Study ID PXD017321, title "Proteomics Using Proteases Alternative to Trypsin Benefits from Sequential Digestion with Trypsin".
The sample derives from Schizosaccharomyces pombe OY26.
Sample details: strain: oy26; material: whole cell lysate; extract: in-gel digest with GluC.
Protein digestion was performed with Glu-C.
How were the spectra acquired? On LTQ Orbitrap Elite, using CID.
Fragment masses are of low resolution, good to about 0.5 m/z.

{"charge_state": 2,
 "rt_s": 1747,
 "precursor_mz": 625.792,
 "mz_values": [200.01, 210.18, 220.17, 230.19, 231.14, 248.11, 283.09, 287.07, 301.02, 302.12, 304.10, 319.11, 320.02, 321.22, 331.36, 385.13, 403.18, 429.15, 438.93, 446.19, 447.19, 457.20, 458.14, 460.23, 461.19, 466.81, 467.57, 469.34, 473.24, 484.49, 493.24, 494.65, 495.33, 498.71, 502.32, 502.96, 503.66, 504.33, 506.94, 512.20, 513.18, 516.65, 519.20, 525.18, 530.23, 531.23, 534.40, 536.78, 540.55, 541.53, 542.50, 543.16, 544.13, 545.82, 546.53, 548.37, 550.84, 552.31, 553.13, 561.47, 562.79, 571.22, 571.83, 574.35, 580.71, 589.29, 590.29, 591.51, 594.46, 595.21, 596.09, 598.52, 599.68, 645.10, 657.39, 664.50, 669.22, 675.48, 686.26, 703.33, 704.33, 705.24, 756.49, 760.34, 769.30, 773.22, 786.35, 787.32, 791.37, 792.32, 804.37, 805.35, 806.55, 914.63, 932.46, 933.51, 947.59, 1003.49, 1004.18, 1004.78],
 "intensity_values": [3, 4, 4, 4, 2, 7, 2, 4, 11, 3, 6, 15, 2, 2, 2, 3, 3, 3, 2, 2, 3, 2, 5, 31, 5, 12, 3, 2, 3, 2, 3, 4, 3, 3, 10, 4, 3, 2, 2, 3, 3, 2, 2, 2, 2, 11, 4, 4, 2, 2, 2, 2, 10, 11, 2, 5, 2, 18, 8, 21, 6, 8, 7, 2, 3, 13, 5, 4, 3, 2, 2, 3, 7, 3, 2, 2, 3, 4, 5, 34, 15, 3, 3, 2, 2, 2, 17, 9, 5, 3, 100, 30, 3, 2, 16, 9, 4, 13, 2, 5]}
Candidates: {"C(+57.02)SAKTNEGVRE": "99%"}
Molecular formula: C48H83N17O20S; Share of listed intensity explained: 62%; Measured neutral mass: 1249.569 Da
Peak labels: 304.10 (y2) | 403.18 (y3) | 460.23 (y4) | 589.29 (y5) | 703.33 (y6) | 804.37 (y7) | 932.46 (y8) | 466.81 (y8(2+)) | 1003.49 (y9) | 502.32 (y9(2+)) | 545.82 (y10(2+)) | 248.11 (b2) | 319.11 (b3) | 447.19 (b4) | 791.37 (b7) | 552.31 (b10(2+)) | 686.26 (y6-17) | 786.35 (y7-18) | 301.02 (b3-18) | 429.15 (b4-18) | 530.23 (b5-18) | 531.23 (b5-17) | 461.19 (y4 iso1) | 590.29 (y5 iso1) | 704.33 (y6 iso1) | 792.32 (b7 iso1) | 805.35 (y7 iso1) | 933.51 (y8 iso1)